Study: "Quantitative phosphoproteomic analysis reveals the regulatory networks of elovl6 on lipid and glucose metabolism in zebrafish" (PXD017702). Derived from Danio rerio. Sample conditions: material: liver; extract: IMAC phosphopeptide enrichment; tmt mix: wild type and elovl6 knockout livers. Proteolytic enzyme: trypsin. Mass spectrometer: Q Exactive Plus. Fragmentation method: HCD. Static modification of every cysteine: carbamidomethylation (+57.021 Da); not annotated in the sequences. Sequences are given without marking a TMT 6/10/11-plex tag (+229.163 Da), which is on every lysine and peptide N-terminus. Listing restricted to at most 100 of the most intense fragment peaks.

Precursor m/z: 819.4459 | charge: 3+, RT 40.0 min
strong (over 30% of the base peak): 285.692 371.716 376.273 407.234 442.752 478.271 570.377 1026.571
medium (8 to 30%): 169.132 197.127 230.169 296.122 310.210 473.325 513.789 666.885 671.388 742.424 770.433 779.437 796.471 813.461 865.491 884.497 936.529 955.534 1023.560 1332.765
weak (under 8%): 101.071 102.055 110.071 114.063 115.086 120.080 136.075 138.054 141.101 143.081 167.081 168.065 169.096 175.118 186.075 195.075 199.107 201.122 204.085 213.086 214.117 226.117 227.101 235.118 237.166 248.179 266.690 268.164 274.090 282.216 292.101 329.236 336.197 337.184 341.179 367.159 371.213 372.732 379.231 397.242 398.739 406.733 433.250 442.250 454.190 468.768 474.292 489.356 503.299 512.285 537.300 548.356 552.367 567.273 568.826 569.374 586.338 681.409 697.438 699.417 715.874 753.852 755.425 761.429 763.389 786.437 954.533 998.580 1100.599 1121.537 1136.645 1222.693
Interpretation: VSSPAAAAAAPVISAS[Phospho]PEPPK
Estimated confidence: 90%
Competing matches: VSSPAAAAAAPVIS[Phospho]ASPEPPK (10%)
These differ only in where the modification sits.
Chemical formula: C101[13C]8H181N24[15N]2O35P
Theoretical neutral mass: 2455.3129 Da
Precursor error: +1.2 ppm
Intensity explained: 60%
Bond coverage: 15 of 20
Source protein: Nuclear pore complex protein Nup214 isoform X1 (nup214, A0AC58JMW4)
Residues: 1317-1337
Observed mass: 2455.316 Da
What each peak is under the best match:
m/z 570.377: y3
m/z 1026.571: b10
m/z 376.273: y1
m/z 285.692: y3²⁺
m/z 955.534: b9
m/z 197.127: PV internal
m/z 796.471: y5
m/z 473.325: y2
m/z 169.132: PV-CO internal
m/z 742.424: b6
m/z 230.169: tag ion
m/z 884.497: b8
m/z 813.461: b7
m/z 936.529: y7-H3PO4
m/z 671.388: b5
m/z 865.491: y6-H3PO4
m/z 1023.560: y8-H3PO4
m/z 1332.765: y11-H3PO4
m/z 779.437: y5-NH3
m/z 310.210: PVI internal
m/z 666.885: y11-H3PO4²⁺
m/z 227.101: PE internal
m/z 503.299: b3
m/z 433.250: y6-H3PO4²⁺
m/z 199.107: PE-CO internal
m/z 1136.645: y9-H3PO4
m/z 1222.693: b12
m/z 397.242: PVIS internal
m/z 169.096: PA internal
m/z 568.826: y9-H3PO4²⁺
m/z 681.409: y4-H2O
m/z 468.768: y7-H3PO4²⁺
m/z 329.236: b1
m/z 552.367: y3-H2O
m/z 398.739: y5²⁺
m/z 268.164: APV internal
m/z 143.081: AA internal
m/z 699.417: y4
m/z 214.117: AAA internal
m/z 102.055: immonium E
m/z 998.580: a10
m/z 201.122: IS internal
m/z 1121.537: y8
m/z 512.285: y8-H3PO4²⁺
m/z 237.166: y2²⁺
m/z 715.874: y11²⁺
m/z 115.086: AA-CO internal
m/z 141.101: PA-CO internal